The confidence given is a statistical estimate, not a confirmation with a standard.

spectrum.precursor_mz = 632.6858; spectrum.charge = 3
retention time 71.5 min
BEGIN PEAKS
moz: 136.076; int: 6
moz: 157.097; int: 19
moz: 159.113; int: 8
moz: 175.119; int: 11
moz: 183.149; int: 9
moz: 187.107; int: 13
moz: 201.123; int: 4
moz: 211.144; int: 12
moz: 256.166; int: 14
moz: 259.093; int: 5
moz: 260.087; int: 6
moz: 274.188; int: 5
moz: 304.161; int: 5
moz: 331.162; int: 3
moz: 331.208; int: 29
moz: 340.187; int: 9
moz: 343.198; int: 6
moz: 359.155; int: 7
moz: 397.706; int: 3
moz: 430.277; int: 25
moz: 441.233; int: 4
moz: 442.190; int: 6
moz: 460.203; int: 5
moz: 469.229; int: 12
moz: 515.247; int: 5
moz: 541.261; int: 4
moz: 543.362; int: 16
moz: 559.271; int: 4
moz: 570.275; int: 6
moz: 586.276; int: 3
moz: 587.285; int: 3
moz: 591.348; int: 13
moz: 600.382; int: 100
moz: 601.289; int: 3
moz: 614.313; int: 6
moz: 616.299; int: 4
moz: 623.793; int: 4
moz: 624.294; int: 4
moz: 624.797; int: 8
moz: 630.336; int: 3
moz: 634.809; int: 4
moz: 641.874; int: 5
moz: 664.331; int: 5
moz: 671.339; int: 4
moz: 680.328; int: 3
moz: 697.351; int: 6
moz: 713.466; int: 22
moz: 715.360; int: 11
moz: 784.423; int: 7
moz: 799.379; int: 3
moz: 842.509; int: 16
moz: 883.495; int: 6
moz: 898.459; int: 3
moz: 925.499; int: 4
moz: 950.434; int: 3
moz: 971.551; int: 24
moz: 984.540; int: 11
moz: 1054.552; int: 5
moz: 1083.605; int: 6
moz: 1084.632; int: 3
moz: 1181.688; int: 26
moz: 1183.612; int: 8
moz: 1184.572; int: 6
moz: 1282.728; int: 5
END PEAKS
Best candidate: GVVSGDVTPIEEIGLVGVR (secure)
Modifications: none
Elemental formula: C83H142N22O28
Calculated mass: 1895.0364 Da
Explained intensity: 76%
Bond coverage: 16 of 18
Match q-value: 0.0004
Source protein: Allophycocyanin alpha chain (apcA, Q01951)
Observed mass: 1895.036 Da
Order taken from the database: G1-V2, G5-D6
Ion assignments: b2 157.097 | int. VS-CO 159.113 | y1 175.119 | int. PI-CO 183.149 | int. VS 187.107 | int. VT 201.123 | int. PI 211.144 | b3 256.166 | int. EE 259.093 | int. SGD 260.087 | y2 274.188 | y3 331.208 | int. PIE 340.187 | b4 343.198 | int. VSGD 359.155 | y4 430.277 | int. TPIE 441.233 | int. PIEE 469.229 | b6 515.247 | y5 543.362 | y11++ 591.348 | y6 600.382 | b7 614.313 | y12++ 641.874 | b8-H2O 697.351 | y7 713.466 | b8 715.360 | y8 842.509 | b10 925.499 | y9 971.551 | y10 1084.632 | y11 1181.688 | y12 1282.728

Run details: The biological material was derived from Synechocystis sp. PCC 6803 substr. GT-S. The sample: treatment: BS3 chemical cross-linking. Protease for the digest: trypsin. MS/MS acquired on Q Exactive HF.